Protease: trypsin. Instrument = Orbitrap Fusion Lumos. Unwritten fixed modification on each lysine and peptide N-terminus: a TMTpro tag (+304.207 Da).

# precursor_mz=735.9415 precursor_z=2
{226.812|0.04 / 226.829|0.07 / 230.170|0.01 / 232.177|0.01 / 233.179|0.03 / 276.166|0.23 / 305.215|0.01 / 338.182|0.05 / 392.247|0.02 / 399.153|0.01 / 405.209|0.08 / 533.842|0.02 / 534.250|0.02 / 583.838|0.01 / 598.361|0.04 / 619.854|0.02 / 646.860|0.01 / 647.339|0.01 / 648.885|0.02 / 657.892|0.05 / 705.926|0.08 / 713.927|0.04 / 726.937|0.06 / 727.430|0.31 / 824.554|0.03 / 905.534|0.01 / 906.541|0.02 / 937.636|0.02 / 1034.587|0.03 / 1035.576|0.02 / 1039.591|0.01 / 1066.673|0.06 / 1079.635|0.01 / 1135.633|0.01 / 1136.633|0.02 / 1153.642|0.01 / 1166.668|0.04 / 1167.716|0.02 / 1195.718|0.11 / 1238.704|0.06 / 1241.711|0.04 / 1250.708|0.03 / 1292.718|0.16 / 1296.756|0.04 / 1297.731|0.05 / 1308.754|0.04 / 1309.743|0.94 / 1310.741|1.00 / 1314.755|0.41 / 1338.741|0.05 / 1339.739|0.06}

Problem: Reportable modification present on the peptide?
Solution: No, none.

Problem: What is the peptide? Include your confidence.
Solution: SKIEETR
Assignment confidence: near certain

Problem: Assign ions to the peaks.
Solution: 276.166 (y2); 305.215 (whole tag); 392.247 (b1); 405.209 (y3); 533.842 (b4²⁺); 534.250 (y4); 598.361 (b5²⁺); 647.339 (y5); 648.885 (b6²⁺); 726.937 (precursor-H2O²⁺); 727.430 (precursor-NH3²⁺); 824.554 (b2); 937.636 (b3); 1066.673 (b4); 1079.635 (y6); 1167.716 (a5); 1195.718 (b5); 1296.756 (b6)

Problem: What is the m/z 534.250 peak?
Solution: m/z 534.250 corresponds to y4, i.e. the last 4 residues (EETR), charge 1+.